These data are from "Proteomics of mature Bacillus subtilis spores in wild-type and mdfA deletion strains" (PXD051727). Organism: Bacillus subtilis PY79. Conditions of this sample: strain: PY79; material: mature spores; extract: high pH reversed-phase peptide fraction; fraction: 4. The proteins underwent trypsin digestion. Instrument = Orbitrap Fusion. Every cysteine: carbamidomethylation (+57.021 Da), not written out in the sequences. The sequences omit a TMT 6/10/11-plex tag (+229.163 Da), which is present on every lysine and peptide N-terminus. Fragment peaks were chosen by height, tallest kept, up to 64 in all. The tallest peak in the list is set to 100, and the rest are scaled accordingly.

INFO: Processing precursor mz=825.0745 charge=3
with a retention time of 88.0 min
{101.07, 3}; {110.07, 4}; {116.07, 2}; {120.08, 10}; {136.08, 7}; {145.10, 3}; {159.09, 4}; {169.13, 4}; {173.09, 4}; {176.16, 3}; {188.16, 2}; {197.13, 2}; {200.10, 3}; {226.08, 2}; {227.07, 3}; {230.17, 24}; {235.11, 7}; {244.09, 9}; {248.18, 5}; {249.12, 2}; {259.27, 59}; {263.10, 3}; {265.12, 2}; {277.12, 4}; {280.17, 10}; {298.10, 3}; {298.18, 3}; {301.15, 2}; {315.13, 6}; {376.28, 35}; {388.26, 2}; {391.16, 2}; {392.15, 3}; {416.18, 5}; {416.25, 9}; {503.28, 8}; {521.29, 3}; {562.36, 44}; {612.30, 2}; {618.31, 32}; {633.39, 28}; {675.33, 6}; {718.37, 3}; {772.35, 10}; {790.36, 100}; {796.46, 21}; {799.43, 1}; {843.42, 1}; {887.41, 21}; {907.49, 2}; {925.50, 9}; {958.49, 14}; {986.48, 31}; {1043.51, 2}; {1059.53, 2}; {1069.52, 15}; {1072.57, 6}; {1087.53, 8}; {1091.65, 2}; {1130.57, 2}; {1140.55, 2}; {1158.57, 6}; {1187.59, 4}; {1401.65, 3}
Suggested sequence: WSN[+0.9840]GDPVTAQDFEYAWK
Est. probability: 99%
Mods: deamidation on N3
Molecular formula: C109[13C]8H163N23[15N]2O34
Calculated mass: 2472.2003 Da
Error: +0.5 ppm
Explained intensity: 85%
Cleavages seen: 16 of 16
From protein: Oligopeptide-binding protein OppA (oppA, P24141)
Matched peaks: 101.07 = Q immonium; 120.08 = F immonium; 136.08 = Y immonium; 145.10 = internal-TA-CO; 159.09 = W immonium; 169.13 = internal-PV-CO; 173.09 = internal-TA; 197.13 = internal-PV; 200.10 = internal-AQ; 230.17 = intact tag; 235.11 = internal-YA; 244.09 = internal-QD; 249.12 = internal-FE-CO; 263.10 = internal-DF; 277.12 = internal-FE; 280.17 = internal-PVT-H2O; 298.18 = internal-PVT; 301.15 = internal-TAQ; 315.13 = internal-AQD; 376.28 = y1; 388.26 = a1; 391.16 = internal-QDF; 392.15 = internal-DFE; 416.18 = internal-TAQD; 416.25 = b1; 503.28 = b2; 562.36 = y2; 612.30 = internal-PVTAQD; 618.31 = b3; 633.39 = y3; 675.33 = b4; 772.35 = b5-H2O; 790.36 = b5; 796.46 = y4; 887.41 = b6; 907.49 = y5-H2O; 925.50 = y5; 958.49 = a7; 986.48 = b7; 1059.53 = a8; 1069.52 = b8-H2O; 1072.57 = y6; 1087.53 = b8; 1130.57 = a9; 1140.55 = b9-H2O; 1158.57 = b9; 1187.59 = y7; 1401.65 = b11